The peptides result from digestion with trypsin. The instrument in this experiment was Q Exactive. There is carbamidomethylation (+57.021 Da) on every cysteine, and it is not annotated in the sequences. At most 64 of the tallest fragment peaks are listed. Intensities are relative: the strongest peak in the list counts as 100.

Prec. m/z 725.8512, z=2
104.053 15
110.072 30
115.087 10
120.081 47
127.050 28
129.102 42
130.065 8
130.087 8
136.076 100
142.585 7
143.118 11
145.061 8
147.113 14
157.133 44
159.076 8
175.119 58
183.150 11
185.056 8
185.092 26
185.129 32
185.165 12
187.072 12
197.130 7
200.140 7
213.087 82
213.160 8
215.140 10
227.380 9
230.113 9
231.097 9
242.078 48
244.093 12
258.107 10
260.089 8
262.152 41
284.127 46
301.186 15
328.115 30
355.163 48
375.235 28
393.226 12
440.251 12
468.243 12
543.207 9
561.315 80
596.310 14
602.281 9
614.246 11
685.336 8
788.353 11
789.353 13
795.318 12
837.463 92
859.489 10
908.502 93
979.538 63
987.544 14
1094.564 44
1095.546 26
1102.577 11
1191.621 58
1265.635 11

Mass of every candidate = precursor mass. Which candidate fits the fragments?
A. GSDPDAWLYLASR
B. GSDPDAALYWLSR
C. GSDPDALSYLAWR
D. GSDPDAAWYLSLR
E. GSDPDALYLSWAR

B; GSDPDAALYWLSR. The number of matched b and y ions is 10 for A, 14 for B, 9 for C, 12 for D and 9 for E.

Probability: 99%
Assignments: 175.119 y1 | 262.152 y2 | 375.235 y3 | 561.315 y4 | 837.463 y6 | 908.502 y7 | 979.538 y8 | 1094.564 y9 | 1191.621 y10 | 596.310 y10 2+ | 145.061 b2 | 260.089 b3 | 543.207 b6 | 614.246 b7 | 127.050 b2-H2O | 242.078 b3-H2O | 157.133 int(AL-CO) | 159.076 int(DA-CO) | 185.092 int(DP-CO) | 185.129 int(AL) | 187.072 int(DA) | 213.087 int(DP) | 258.107 int(DAA) | 284.127 int(PDA) | 328.115 int(DPD) | 355.163 int(PDAA) | 468.243 int(PDAAL) | 136.076 imm. Y